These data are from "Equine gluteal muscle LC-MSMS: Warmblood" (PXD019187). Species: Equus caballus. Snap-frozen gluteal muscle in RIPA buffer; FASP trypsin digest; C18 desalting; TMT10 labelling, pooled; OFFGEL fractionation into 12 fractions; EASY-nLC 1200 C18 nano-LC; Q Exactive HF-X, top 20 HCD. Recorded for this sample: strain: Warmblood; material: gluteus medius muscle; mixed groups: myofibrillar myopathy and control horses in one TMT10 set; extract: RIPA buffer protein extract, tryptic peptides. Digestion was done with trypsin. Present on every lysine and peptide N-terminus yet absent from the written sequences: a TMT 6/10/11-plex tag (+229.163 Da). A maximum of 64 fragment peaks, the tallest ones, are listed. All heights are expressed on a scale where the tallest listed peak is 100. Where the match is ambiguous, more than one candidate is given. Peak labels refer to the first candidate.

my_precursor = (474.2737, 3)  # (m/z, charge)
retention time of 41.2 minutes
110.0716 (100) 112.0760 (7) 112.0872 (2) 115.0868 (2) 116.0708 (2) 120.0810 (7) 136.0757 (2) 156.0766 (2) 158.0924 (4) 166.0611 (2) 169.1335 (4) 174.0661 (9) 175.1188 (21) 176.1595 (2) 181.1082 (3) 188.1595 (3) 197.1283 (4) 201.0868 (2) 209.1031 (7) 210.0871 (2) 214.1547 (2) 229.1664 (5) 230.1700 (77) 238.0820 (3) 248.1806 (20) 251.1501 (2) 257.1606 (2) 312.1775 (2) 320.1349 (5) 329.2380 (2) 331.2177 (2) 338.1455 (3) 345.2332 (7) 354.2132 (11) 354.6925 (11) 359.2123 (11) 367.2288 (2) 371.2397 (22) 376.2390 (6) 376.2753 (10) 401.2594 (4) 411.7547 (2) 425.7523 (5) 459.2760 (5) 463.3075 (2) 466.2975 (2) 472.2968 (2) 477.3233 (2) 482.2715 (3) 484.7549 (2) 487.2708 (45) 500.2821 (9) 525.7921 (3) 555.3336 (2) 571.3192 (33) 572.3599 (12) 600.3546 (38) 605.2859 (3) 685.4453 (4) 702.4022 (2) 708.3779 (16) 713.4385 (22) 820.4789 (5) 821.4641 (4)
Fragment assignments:
mz,ion
175.12,y1
371.24,y3
500.28,y4
571.32,y5
708.38,y6
354.69,y6^2+
821.46,y7
359.21,b1
487.27,b2
600.35,b3
713.44,b4
425.75,b5^2+
525.79,b7^2+
158.09,y1-NH3
257.16,y2-NH3
354.21,y3-NH3
482.27,y4-H2O
331.22,a1
459.28,a2
572.36,a3
685.45,a4
169.13,PV-CO internal
181.11,HA-CO internal
197.13,PV internal
201.09,AE internal
209.10,HA internal
251.15,LH internal
320.13,HAE-H2O internal
338.15,HAE internal
110.07,imm. H
112.09,imm. R-NH3
230.17,tag ion
Peptide matches: {"EQLLHAEPVR": "99%"}
Intensity explained: 80% | Cleavages seen: 8 of 9 | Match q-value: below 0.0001 | Measured neutral mass: 1419.799 Da